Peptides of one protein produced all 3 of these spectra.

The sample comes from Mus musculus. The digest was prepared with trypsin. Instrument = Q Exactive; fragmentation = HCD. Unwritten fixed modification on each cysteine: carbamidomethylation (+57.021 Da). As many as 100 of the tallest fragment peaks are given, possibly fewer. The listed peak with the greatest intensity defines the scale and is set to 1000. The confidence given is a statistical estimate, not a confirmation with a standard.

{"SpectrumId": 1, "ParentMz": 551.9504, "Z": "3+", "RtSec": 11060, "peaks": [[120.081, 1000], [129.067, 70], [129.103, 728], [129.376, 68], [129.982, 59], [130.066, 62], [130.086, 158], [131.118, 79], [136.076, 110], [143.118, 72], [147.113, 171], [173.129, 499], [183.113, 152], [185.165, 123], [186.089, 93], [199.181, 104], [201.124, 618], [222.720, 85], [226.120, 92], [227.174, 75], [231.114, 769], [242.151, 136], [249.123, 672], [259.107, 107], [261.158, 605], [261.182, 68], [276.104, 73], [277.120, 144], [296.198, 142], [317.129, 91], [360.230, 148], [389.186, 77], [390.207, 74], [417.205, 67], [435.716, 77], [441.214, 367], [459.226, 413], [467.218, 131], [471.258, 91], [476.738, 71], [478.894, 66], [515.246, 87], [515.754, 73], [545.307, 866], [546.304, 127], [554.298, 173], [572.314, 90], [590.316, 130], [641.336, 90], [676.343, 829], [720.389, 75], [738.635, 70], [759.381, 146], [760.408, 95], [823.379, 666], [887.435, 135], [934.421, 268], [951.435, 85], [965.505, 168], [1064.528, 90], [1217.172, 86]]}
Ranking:
1) EFLSLLQM(ox)MGQVNK	secure, 98%
Assignments:
m/z 120.081: immonium F
m/z 545.307: y5
m/z 676.343: y6
m/z 129.103: y1-H2O
m/z 249.123: a2
m/z 823.379: y7
m/z 201.124: LS internal
m/z 261.158: y2
m/z 173.129: LS-CO internal
m/z 459.226: b4-H2O
m/z 934.421: y8-NH3
m/z 147.113: y1
m/z 130.086: y1-NH3
m/z 183.113: LS-H2O internal
m/z 360.230: y3
m/z 759.381: y7-CH4SO
m/z 277.120: b2
m/z 242.151: LQ internal
m/z 590.316: b5
m/z 259.107: b2-H2O
m/z 186.089: GQ internal
m/z 317.129: MGQ internal
m/z 471.258: y4-NH3
m/z 1064.528: y9
m/z 572.314: b5-H2O
m/z 951.435: y8
m/z 389.186: LQM(ox) internal
m/z 390.207: b3
m/z 276.104: QM(ox) internal

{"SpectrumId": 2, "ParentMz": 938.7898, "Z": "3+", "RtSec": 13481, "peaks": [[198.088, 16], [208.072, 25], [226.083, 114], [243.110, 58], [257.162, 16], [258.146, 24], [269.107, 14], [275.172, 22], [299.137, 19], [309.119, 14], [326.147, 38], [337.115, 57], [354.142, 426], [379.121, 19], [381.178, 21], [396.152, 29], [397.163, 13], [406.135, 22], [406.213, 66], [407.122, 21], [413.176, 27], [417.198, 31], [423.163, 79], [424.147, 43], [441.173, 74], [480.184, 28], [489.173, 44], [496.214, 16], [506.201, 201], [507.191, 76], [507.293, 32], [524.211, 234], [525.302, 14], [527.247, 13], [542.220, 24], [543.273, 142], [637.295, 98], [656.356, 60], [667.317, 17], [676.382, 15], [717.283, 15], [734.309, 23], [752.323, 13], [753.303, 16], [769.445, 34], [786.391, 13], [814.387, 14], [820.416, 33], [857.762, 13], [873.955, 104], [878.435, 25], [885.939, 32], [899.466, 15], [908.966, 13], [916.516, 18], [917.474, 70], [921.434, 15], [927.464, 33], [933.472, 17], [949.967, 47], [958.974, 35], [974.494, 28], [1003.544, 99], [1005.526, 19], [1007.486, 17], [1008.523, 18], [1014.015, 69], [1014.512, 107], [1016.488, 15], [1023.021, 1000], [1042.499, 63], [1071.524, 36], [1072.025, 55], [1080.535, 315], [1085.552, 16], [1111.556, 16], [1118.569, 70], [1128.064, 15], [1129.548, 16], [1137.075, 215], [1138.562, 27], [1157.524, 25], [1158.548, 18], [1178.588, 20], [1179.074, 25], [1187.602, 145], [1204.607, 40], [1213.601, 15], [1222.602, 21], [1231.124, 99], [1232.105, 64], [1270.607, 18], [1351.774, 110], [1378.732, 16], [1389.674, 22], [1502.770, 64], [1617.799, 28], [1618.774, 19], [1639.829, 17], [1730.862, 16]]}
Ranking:
1) (pyro)-QNQSTLDPNSPRDFIDSFLIHMQK	secure, 99%
Assignments:
m/z 1023.021: y17^2
m/z 354.142: b3
m/z 1080.535: y18^2
m/z 524.211: b5-H2O
m/z 1137.075: y19^2
m/z 1187.602: y20^2
m/z 543.273: y4
m/z 226.083: b2
m/z 1014.512: y17-NH3^2
m/z 873.955: y14^2
m/z 1231.124: y21^2
m/z 1003.544: y8
m/z 637.295: b6-H2O
m/z 423.163: b4-H2O
m/z 441.173: b4
m/z 1118.569: y9
m/z 917.474: y15^2
m/z 1014.015: y17-H2O^2
m/z 406.213: y3
m/z 656.356: y5
m/z 243.110: NQ internal
m/z 337.115: b3-NH3
m/z 1072.025: y18-NH3^2
m/z 424.147: b4-NH3
m/z 326.147: a3
m/z 1071.524: y18-H2O^2
m/z 769.445: y6
m/z 417.198: STLD internal
m/z 974.494: y16^2
m/z 413.176: a4
m/z 208.072: b2-H2O
m/z 258.146: y2-NH3
m/z 542.220: b5
m/z 275.172: y2
m/z 1222.602: y21-NH3^2
m/z 1178.588: y20-H2O^2
m/z 299.137: PNS internal
m/z 916.516: y7
m/z 1270.607: b22^2
m/z 667.317: PNSPRD internal
m/z 198.088: a2
m/z 257.162: y2-H2O
m/z 1378.732: y11
m/z 753.303: b7-NH3
m/z 1128.064: y19-H2O^2
m/z 269.107: HM internal
m/z 397.163: HMQ internal
m/z 908.966: y15-NH3^2
m/z 752.323: b7-H2O

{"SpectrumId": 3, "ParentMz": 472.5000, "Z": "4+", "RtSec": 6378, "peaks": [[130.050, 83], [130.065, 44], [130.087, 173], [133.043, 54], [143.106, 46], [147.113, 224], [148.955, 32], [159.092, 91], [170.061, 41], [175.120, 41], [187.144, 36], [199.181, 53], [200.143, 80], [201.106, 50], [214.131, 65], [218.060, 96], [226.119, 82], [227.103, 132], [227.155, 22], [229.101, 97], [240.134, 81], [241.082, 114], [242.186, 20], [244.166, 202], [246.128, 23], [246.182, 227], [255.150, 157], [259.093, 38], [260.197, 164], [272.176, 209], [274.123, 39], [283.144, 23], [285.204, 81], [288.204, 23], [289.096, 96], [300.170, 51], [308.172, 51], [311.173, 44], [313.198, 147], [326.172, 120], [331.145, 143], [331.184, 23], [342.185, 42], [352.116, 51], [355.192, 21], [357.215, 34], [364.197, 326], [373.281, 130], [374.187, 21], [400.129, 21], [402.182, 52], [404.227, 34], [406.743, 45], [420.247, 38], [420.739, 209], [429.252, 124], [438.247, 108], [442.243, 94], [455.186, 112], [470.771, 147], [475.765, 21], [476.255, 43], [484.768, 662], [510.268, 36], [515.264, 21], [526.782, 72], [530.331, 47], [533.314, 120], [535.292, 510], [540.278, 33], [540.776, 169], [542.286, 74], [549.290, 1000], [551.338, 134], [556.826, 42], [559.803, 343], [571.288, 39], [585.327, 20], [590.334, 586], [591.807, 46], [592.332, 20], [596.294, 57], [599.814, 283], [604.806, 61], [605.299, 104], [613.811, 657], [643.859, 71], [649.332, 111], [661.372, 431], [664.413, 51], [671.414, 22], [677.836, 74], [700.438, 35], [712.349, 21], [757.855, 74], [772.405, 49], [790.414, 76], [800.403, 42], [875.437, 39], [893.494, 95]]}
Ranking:
1) RGVEERIQEEAGCLIK	secure, 99%
Assignments:
m/z 549.290: b9^2
m/z 484.768: b8^2
m/z 613.811: b10^2
m/z 590.334: y5
m/z 661.372: y6
m/z 364.197: b6^2
m/z 147.113: y1
m/z 420.739: b7^2
m/z 130.087: y1-NH3
m/z 540.776: b9-NH3^2
m/z 260.197: y2
m/z 313.198: b3
m/z 331.145: GCL internal
m/z 373.281: y3
m/z 533.314: y4
m/z 241.082: EE-H2O internal
m/z 649.332: b11^2
m/z 605.299: b10-NH3^2
m/z 289.096: AGC internal
m/z 218.060: GC internal
m/z 442.243: b4
m/z 285.204: a3
m/z 790.414: y7
m/z 757.855: b13^2
m/z 677.836: b12^2
m/z 214.131: b2
m/z 604.806: b10-H2O^2
m/z 133.043: immonium C(cam)
m/z 402.182: AGCL internal
m/z 772.405: y7-H2O
m/z 476.255: b8-NH3^2
m/z 274.123: CL internal
m/z 571.288: b5
m/z 259.093: EE internal
m/z 187.144: y3^2
m/z 540.278: b9-H2O^2
m/z 246.128: CL-CO internal
m/z 475.765: b8-H2O^2
m/z 355.192: b6-H2O^2
m/z 242.186: y2-H2O

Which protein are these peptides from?
Cytochrome P450 2A12 (Cyp2a12, P56593).

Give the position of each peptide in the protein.
RGVEERIQEEAGCLIK (142-157), EFLSLLQMMGQVNK (196-209), QNQSTLDPNSPRDFIDSFLIHMQK (253-276).

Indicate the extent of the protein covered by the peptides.
A total of 54 of 492 residues (11%).